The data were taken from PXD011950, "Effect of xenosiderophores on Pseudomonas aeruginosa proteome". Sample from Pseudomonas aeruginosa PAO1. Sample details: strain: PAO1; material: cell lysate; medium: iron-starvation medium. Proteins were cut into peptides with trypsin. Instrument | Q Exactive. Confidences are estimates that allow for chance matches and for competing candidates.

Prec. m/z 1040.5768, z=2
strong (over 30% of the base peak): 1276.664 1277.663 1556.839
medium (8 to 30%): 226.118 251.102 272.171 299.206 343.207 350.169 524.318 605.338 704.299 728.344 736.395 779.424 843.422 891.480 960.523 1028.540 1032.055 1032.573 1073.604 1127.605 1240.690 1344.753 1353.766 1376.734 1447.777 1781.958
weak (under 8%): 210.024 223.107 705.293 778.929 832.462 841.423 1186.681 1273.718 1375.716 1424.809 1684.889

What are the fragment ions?
272.17 y2 +PR
343.21 y3 +A
605.34 y5 +YV
832.46 y7 +QV
960.52 y8 +Q
1073.60 y9 +L
1186.68 y10 +L
1273.72 y11 +S
1344.75 y12 +A
1556.84 y14 +PD
778.93 y14(2+)
1684.89 y15 +Q
1781.96 y16 +P
891.48 y16(2+)
299.21 b3 +KGL
524.32 b5 +PQ
736.40 b7 +PD
1376.73 b13
1032.06 precursor-17(2+)
226.12 internal PQ
779.42 y14(2+) iso1

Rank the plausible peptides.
{"KGLPQPDASLLQQVYVAPR": "almost certain"}

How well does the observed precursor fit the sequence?
Theoretical m/z = 1040.5811, thus error = -4.1 ppm.

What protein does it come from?
Probable non-ribosomal peptide synthetase (PA2402, Q9I179), residues 5038 to 5056 (other genes whose proteins hold it: 1).

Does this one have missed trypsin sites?
1 missed, following K1.

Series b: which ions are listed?
b3, b5, b7 and b13.